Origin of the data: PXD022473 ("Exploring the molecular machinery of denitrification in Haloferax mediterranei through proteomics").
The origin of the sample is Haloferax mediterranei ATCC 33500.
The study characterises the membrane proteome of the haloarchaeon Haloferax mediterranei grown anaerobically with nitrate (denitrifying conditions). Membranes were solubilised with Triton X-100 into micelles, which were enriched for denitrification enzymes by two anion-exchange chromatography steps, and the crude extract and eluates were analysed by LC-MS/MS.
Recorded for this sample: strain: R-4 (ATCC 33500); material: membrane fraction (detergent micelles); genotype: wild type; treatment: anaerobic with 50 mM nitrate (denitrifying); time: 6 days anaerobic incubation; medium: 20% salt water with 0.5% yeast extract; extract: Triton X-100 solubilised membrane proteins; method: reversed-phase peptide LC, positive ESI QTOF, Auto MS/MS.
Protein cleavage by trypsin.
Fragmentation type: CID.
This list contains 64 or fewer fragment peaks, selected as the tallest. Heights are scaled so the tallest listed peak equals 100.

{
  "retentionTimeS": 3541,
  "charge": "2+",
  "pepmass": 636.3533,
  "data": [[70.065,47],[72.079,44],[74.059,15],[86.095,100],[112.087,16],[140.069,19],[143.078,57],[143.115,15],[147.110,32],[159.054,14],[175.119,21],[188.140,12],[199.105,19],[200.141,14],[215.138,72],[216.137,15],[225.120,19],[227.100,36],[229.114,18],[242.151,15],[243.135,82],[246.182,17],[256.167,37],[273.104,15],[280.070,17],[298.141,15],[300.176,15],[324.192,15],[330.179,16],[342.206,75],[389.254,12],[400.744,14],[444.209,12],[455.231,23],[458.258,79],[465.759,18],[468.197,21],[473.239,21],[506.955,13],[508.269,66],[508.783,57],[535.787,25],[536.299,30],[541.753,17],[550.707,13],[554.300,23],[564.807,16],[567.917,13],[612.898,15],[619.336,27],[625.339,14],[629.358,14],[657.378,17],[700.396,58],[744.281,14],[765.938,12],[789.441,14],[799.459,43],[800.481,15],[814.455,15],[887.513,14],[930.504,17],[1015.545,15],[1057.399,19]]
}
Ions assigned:
147.110: y1
246.182: y2
458.258: y4
629.358: y5
700.396: y6
799.459: y7
930.504: y8
465.759: y8 2+
243.135: b2
342.206: b3
473.239: b4
814.455: b7
225.120: b2-H2O
324.192: b3-H2O
455.231: b4-H2O
554.300: b5-H2O
625.339: b6-H2O
215.138: a2
70.065: imm P
72.079: imm V
86.095: imm L/I
Candidate: ELVMVAK(+43.01)PDVK
Posterior probability: 0.90
Alternative assignments: none found
Modified residues: carbamylation on K7
Theoretical neutral mass: 1270.6955 Da
Precursor error: -2.7 ppm
Matched intensity: 49%
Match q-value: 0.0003
Precursor neutral mass: 1270.692 Da